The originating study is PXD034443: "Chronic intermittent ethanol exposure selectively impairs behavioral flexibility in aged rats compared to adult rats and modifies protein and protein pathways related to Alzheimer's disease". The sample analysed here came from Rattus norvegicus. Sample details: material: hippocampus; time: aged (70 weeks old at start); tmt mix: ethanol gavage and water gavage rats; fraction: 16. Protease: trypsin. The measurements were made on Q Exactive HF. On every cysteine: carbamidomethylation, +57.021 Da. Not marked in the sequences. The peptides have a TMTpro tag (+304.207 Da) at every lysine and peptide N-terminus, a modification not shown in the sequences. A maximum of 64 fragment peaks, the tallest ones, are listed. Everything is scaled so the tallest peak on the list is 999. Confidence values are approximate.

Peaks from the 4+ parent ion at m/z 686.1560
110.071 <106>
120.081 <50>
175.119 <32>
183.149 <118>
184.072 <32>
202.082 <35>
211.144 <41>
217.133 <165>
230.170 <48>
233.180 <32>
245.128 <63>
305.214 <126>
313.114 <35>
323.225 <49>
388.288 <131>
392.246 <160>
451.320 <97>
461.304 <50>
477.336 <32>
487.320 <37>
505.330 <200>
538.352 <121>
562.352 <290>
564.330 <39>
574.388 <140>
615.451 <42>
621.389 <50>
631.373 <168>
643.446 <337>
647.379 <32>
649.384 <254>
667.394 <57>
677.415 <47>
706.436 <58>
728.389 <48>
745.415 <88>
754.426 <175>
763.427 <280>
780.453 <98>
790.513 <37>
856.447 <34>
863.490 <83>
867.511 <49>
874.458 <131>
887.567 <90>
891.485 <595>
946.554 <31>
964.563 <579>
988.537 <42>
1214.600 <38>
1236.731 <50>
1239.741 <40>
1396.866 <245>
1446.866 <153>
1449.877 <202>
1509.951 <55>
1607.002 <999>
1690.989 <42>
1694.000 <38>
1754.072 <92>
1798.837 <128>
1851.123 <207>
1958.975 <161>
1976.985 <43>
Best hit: SIGSNQPFPIKPLSESK
P(correct): 99%
Modifications: only the fixed ones | Molecular formula: C106[13C]21H208N24[15N]6O35 | Precursor mass error: +0.1 ppm | Intensity explained: 76% | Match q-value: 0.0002 | Neutral mass: 2740.595 Da | Stretches of unproven order: none
Labelled peaks: 1607.002 y9, 891.485 b6, 964.563 y6, 643.446 internal-PIK, 562.352 b3, 763.427 b5, 649.384 b4, 1396.866 y7, 1851.123 y11, 505.330 b2, 754.426 y4, 631.373 b4-18, 217.133 internal-PF-28, 392.246 b1, 874.458 b6-17, 305.214 cleaved tag, 538.352 y2, 183.149 internal-PI-28, 451.320 y1, 1754.072 y10, 887.567 internal-PFPIK, 745.415 b5-18, 863.490 a6, 245.128 internal-PF, 667.394 y3, 1509.951 y8, 120.081 Imm-F, 621.389 a4, 867.511 y5, 988.537 b7, 211.144 internal-PI, 790.513 internal-FPIK, 487.320 b2-18, 202.082 internal-SN, 184.072 internal-SN-18, 477.336 a2, 946.554 y6-18